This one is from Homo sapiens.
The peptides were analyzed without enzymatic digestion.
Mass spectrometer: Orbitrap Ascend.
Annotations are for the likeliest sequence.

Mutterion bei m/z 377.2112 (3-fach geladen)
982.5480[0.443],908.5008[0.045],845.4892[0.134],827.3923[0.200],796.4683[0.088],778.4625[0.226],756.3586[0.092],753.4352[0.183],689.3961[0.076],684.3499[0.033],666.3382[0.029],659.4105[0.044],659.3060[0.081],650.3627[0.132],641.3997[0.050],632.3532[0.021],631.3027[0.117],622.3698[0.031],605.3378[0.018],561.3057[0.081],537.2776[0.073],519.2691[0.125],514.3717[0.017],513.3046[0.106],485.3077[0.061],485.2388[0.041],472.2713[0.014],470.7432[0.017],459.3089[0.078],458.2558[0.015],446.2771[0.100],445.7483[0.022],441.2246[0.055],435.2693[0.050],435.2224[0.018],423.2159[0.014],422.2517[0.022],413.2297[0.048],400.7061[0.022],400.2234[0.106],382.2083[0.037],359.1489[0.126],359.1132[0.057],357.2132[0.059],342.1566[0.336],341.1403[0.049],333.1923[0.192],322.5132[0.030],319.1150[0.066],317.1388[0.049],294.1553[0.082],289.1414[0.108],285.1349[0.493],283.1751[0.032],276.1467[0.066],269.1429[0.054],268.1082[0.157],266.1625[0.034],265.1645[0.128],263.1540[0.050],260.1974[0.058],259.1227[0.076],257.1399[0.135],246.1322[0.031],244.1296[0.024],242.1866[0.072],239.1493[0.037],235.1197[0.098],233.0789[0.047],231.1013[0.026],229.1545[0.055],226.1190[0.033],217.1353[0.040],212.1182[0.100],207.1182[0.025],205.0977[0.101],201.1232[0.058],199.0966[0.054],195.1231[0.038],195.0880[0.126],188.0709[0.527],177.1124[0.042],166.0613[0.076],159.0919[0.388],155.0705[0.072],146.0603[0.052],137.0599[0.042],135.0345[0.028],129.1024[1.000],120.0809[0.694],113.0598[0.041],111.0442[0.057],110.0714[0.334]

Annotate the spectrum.
205.10	y1
333.19	y2
446.28	y3
561.31	y4
689.40	y5
845.49	y7
982.55	y8
285.13	b2
342.16	b3
441.22	b4
684.35	b6
423.22	b4-18
666.34	b6-18
908.50	b8-17
257.14	a2
413.23	a4
294.16	internal HGV
357.21	internal KDI
422.25	internal HGVK
485.31	internal KDIK
110.07	H immonium
120.08	F immonium
159.09	W immonium

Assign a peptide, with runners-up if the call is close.
FHGVKDIKW, probability 0.99

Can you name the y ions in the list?
y1, y2, y3, y4, y5, y7 and y8.